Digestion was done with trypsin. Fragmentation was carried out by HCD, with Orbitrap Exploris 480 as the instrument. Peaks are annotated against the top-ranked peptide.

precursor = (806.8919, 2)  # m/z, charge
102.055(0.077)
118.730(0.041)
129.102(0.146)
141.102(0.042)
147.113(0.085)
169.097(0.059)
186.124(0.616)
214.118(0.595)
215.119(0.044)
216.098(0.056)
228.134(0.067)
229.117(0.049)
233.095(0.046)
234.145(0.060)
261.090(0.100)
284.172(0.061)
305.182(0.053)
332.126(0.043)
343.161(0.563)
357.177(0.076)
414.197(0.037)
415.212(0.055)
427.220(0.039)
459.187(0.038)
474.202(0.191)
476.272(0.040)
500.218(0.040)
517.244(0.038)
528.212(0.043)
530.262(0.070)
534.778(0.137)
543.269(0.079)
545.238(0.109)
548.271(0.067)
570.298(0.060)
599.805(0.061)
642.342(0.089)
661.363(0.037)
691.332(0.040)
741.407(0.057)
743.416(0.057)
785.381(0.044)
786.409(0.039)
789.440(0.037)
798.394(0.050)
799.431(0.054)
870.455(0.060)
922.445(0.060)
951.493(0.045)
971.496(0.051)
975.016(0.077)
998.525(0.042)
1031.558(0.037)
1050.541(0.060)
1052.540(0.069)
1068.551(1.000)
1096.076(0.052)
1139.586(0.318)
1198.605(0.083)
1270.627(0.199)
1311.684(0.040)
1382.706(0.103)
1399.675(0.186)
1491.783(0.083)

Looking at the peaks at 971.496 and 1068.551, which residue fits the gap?
For a gap of 97.055, the match is proline (P), with residue mass 97.053.

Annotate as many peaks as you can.
147.11 [y1 +K], 284.17 [y2 +H], 415.21 [y3 +M], 543.27 [y4 +Q], 642.34 [y5 +V], 741.41 [y6 +V], 870.46 [y7 +E], 971.50 [y8 +T], 1068.55 [y9 +P], 534.78 [y9²⁺], 1139.59 [y10 +A], 570.30 [y10²⁺], 1270.63 [y11 +M], 1399.68 [y12 +E], 214.12 [b2 +NV], 343.16 [b3 +E], 474.20 [b4 +M], 545.24 [b5 +A], 129.10 [y1-H2O], 427.22 [y7-NH3²⁺], 1050.54 [y9-H2O], 691.33 [y12-H2O²⁺], 528.21 [b5-NH3], 186.12 [a2], 517.24 [a5], 141.10 [internal-AP-CO], 169.10 [internal-AP], 228.13 [internal-VQ], 229.12 [internal-VE], 233.10 [internal-EM-CO], 261.09 [internal-EM], 332.13 [internal-EMA], 102.06 [Imm-E]

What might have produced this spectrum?
NVEMAPTEVVQMHK (99%)

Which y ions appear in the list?
y1, y2, y3, y4, y5, y6, y7, y8, y9, y10, y11 and y12.

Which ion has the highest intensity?
The signal at m/z 1068.551 is annotated y9: the last 9 residues (PTEVVQMHK), charge 1+.

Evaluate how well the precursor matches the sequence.
Compared with the calculated m/z (806.8947), the error amounts to -3.5 ppm.

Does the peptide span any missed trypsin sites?
No.